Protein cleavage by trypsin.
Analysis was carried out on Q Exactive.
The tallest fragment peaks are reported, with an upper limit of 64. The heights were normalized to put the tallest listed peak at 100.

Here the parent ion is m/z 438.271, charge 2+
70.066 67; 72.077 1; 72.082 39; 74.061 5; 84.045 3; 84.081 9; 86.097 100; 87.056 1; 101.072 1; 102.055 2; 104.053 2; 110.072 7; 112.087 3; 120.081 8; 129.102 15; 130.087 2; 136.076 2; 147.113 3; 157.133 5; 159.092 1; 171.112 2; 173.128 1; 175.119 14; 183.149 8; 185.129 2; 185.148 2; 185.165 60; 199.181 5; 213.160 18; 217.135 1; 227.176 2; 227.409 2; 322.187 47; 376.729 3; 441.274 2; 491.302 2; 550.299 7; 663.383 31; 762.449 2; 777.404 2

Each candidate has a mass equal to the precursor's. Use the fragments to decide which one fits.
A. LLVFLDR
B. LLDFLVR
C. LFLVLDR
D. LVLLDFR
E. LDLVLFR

Answer: D
Match counts for b and y ions: 4 for A, 3 for B, 2 for C, 6 for D and 4 for E.

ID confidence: firm
Annotation: 72.08 (immonium V), 86.10 (immonium L/I), 112.09 (immonium R-NH3), 120.08 (immonium F), 175.12 (y1+), 185.17 (a2+), 199.18 (LL-CO internal), 213.16 (b2+), 227.18 (LL internal), 322.19 (y2+), 550.30 (y4+), 663.38 (y5+), 762.45 (y6+)